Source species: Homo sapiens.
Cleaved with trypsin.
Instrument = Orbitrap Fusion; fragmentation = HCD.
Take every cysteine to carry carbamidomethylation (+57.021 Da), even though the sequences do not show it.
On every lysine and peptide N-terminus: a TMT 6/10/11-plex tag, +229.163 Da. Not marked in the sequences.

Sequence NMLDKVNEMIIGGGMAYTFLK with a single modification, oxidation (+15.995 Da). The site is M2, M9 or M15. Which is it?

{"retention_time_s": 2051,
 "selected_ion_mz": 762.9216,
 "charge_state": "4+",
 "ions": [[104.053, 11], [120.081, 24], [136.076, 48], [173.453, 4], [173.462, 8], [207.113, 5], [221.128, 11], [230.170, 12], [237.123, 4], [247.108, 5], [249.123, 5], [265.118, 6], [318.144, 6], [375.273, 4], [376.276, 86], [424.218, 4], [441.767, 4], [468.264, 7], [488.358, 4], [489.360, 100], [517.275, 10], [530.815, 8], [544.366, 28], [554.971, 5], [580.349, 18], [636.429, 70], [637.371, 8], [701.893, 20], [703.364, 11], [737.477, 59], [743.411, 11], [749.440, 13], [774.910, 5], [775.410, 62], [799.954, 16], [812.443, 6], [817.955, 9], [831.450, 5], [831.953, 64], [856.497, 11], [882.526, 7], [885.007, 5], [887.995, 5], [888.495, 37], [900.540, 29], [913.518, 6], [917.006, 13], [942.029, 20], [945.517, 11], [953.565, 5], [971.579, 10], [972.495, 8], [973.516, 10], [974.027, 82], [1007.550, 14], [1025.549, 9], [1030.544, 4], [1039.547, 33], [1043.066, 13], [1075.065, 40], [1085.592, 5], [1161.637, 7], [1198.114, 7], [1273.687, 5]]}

The answer is M9, corresponding to NMLDKVNEM(+15.99)IIGGGMAYTFLK. The fragment evidence, b9²⁺ at 775.410, b10²⁺ at 831.953 and b14²⁺ at 974.027, agrees with M9 but not with M15. Looking at b6²⁺ at 580.349, b8²⁺ at 701.893 and b4 at 703.364, the match is with M9, not with M2.

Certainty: firm, 99%
Peak annotations:
ion	m/z
imm. M	104.053
imm. F	120.081
imm. Y	136.076
internal TF-CO	221.128
whole tag	230.170
internal YT-CO	237.123
internal YT-H2O	247.108
internal TF	249.123
internal YT	265.118
y1	376.276
y5-H2O²⁺	441.767
y2	489.360
b5²⁺	530.815
b6²⁺	580.349
y3	636.429
b7²⁺	637.371
b8²⁺	701.893
b4	703.364
y4	737.477
b9²⁺	775.410
b10²⁺	831.953
y5-H2O	882.526
b11²⁺	888.495
y5	900.540
b12²⁺	917.006
b13²⁺	945.517
y6-H2O	953.565
y6	971.579
b14²⁺	974.027
b15-H2O²⁺	1030.544
b15²⁺	1039.547
b16²⁺	1075.065
y7-NH3	1085.592
b18-H2O²⁺	1198.114
y10	1273.687